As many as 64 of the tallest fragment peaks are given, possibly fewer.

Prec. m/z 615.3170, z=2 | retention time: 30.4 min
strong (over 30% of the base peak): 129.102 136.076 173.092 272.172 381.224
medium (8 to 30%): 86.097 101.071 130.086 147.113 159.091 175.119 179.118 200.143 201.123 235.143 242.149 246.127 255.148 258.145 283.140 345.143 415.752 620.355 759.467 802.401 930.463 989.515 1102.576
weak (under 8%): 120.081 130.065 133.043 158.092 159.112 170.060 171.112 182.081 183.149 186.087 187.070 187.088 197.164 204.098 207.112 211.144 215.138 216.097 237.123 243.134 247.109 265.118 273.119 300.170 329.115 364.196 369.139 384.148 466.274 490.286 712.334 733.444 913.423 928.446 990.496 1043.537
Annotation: no ion series assigned
Proposed peptide: unidentified
Neutral mass: 1228.619 Da

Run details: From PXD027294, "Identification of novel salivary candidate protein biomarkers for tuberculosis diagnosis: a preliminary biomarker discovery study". Sample organism: Homo sapiens. Sample details: material: saliva. Protein digestion was performed with trypsin. Recorded with HCD fragmentation (instrument: Q Exactive).